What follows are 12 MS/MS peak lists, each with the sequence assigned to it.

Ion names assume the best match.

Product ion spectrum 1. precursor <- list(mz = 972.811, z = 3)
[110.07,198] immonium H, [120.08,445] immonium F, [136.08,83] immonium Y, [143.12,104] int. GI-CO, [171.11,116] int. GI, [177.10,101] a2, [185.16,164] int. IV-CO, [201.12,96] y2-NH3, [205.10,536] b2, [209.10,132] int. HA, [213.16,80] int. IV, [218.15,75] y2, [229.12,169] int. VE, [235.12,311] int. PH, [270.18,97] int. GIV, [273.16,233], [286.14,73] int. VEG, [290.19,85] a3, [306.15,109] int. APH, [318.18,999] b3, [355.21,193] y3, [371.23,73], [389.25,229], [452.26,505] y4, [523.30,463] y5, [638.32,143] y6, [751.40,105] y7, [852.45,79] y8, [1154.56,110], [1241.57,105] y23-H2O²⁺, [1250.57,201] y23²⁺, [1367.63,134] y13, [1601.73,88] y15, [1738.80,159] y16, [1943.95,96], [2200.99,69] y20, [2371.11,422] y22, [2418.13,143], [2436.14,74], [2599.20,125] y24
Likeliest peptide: FGIVEGLM(+15.99)TTIHAYTGDQNTLDAPHAK (secure)

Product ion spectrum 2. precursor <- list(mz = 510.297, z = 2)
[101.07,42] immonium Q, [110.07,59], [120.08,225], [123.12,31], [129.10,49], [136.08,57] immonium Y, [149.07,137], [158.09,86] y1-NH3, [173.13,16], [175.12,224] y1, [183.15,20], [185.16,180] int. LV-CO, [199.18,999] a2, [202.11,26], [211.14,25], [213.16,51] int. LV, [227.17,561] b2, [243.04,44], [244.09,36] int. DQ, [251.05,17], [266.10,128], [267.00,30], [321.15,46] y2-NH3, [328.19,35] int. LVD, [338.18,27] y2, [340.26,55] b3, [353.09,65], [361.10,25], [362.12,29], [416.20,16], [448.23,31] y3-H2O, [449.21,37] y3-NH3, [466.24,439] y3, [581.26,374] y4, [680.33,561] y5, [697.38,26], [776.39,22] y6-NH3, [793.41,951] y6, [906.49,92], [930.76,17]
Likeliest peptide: LLLVDQYR (secure)

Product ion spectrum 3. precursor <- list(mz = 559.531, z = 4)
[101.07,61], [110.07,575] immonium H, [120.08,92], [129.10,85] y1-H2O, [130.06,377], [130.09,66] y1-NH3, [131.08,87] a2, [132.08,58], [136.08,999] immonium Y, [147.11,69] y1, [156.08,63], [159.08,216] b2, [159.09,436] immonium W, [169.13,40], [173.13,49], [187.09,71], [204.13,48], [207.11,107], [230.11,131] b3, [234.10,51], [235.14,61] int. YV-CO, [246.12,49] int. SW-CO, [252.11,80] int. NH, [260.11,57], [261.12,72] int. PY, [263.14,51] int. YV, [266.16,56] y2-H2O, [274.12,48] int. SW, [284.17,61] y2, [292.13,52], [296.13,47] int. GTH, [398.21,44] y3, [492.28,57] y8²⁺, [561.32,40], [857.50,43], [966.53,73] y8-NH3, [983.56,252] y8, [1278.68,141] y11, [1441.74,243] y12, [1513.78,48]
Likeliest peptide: TGAYSWGAYGTHPYVLLNHK (probable)

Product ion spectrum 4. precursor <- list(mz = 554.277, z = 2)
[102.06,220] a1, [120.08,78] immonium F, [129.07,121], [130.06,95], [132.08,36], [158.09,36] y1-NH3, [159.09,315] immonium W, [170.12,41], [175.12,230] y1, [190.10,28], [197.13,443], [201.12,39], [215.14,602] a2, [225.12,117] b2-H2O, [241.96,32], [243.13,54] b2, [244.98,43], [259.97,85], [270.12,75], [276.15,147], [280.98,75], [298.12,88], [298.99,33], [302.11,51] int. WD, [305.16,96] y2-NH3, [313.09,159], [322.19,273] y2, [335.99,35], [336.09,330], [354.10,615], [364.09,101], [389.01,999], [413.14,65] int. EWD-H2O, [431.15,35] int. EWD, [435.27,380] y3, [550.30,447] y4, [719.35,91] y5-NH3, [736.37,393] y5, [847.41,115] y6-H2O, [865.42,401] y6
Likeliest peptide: EIEWDIFR (secure)

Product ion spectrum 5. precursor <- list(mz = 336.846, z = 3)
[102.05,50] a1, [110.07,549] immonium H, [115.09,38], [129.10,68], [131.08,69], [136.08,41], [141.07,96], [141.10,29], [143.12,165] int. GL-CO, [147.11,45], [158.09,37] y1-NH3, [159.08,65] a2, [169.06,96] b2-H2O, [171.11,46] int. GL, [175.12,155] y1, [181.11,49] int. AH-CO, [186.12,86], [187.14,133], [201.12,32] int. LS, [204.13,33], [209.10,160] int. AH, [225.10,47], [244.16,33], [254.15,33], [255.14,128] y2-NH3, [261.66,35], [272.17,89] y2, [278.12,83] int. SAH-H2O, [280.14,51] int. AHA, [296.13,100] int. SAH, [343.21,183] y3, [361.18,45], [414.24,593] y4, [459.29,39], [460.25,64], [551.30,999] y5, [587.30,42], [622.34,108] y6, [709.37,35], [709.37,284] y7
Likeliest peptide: EGLSAHAAPR (secure)

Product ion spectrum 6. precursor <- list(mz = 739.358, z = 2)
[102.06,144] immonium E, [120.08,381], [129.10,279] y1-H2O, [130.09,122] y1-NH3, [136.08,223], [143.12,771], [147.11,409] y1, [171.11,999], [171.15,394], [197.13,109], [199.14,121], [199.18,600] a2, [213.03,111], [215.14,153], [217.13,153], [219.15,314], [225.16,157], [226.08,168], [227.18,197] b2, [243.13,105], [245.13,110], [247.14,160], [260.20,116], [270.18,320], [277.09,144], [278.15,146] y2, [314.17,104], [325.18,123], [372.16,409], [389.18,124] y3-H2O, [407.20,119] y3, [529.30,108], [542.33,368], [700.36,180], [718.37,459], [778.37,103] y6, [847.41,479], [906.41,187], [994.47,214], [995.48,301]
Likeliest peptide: ILTENEEEIEMK (probable)

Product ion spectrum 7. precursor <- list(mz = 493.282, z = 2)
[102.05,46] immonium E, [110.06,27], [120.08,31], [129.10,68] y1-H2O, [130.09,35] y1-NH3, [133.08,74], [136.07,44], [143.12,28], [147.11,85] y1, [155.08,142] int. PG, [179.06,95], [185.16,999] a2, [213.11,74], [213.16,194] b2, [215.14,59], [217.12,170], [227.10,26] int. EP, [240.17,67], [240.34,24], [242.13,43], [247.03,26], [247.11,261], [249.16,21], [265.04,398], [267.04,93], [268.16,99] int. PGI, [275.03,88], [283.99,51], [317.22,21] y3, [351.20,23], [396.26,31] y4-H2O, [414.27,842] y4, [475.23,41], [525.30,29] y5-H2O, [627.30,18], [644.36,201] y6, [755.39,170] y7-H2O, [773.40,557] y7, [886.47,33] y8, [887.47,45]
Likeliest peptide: VIETEPGIK (secure)

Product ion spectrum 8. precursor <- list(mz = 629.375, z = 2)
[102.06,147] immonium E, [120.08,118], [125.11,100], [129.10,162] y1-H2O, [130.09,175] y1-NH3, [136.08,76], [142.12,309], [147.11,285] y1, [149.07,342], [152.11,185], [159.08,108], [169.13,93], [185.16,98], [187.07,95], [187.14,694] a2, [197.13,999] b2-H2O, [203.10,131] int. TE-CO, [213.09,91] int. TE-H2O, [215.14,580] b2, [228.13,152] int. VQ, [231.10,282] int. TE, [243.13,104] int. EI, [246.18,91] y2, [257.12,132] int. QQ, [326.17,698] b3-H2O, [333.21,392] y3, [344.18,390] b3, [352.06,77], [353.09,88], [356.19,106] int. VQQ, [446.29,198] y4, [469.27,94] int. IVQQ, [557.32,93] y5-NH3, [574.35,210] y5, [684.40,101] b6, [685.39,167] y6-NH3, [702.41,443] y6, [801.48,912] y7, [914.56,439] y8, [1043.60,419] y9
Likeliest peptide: LTEIVQQLSVK (secure)

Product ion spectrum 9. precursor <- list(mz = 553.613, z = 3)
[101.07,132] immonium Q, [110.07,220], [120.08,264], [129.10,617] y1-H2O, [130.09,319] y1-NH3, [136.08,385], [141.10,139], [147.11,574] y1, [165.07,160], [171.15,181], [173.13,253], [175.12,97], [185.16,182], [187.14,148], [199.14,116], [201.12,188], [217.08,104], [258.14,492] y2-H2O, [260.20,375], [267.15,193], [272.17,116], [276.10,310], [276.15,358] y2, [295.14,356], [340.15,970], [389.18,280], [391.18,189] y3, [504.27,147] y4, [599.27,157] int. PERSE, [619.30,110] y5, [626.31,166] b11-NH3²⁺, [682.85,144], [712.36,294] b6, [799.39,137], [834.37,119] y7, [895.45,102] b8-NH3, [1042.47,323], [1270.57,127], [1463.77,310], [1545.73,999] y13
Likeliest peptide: LPERSELSQDIDEK (secure)

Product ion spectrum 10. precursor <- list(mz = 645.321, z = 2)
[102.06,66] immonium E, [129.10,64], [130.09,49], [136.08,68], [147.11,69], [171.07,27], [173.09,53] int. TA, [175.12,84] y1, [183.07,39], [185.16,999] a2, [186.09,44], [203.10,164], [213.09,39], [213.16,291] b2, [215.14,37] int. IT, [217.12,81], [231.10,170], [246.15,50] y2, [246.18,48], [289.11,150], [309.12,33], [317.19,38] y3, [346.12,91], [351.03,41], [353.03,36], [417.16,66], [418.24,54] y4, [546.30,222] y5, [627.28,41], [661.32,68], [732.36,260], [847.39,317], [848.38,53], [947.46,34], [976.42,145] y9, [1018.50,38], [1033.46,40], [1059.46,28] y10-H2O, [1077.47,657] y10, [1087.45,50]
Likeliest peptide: VITDDAEQTAAR (secure)

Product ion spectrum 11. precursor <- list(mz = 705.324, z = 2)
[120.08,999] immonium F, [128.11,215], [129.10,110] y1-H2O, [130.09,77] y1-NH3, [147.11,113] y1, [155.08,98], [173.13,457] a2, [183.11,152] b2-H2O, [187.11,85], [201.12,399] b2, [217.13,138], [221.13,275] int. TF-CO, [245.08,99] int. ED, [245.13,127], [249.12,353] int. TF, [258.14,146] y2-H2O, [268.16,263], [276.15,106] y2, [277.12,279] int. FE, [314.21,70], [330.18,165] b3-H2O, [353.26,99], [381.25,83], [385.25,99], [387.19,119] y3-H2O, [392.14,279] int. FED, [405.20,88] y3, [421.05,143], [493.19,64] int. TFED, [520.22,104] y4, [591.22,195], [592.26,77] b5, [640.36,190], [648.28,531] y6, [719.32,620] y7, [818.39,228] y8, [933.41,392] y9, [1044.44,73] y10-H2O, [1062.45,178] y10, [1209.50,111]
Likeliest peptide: VTFEDVAGADEEK (secure)

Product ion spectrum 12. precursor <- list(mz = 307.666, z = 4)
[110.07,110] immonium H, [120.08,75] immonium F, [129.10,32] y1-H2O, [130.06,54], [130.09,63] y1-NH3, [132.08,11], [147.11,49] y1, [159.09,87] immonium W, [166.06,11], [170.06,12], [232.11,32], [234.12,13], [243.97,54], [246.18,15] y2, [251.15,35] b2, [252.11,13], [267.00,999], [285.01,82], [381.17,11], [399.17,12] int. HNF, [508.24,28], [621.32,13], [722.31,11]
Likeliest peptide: LHNFHWFVK (probable)

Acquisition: The digestion used trypsin. Instrument of acquisition: Q Exactive. Peaks come from MaxQuant's processed lists, in which most multiply charged fragments are given as 1+.